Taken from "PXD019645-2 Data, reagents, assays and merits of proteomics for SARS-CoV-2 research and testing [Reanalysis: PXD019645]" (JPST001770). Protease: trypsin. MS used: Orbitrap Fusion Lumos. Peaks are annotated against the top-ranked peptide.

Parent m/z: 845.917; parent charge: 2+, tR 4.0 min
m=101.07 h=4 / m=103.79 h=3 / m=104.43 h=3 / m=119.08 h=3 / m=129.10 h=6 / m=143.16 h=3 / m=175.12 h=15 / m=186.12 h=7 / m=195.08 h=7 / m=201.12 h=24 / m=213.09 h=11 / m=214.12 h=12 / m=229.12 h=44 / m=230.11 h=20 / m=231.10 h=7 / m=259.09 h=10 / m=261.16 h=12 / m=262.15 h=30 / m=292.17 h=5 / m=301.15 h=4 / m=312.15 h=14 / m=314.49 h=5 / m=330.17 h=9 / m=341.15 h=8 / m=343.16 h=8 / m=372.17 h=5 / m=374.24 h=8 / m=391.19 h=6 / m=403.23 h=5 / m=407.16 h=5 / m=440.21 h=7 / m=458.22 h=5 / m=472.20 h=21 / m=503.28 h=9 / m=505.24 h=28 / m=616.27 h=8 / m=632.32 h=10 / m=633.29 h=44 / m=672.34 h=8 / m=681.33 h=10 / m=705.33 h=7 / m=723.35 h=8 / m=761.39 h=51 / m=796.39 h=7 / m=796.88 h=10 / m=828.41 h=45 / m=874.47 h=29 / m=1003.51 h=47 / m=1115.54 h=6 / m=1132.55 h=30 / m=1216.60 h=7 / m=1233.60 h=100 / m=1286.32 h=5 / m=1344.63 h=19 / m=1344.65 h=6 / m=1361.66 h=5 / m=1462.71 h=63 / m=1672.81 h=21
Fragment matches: 175.12 (y1 +R) | 262.15 (y2 +S) | 391.19 (y3 +E) | 505.24 (y4 +N) | 633.29 (y5 +Q) | 761.39 (y6 +K) | 874.47 (y7 +L) | 1003.51 (y8 +E) | 1132.55 (y9 +E) | 1233.60 (y10 +T) | 1361.66 (y11 +Q) | 681.33 (y11++) | 1462.71 (y12 +T) | 229.12 (b2 +VE) | 330.17 (b3 +T) | 458.22 (b4 +Q) | 616.27 (y5-NH3) | 1115.54 (y9-NH3) | 1344.65 (y11-NH3) | 672.34 (y11-H2O++) | 723.35 (y12-NH3++) | 312.15 (b3-H2O) | 440.21 (b4-H2O) | 201.12 (a2) | 213.09 (internal-ET-H2O) | 230.11 (internal-TQ) | 231.10 (internal-ET) | 259.09 (internal-EE) | 372.17 (internal-EEL) | 101.07 (Q immonium)
Suggested sequence: VETQTEELKQNESR
P(correct): 0.99
Modified residues: none; Matched intensity: 71%; Bonds covered: 12 of 13; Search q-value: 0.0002; Order taken from the database: V1-E2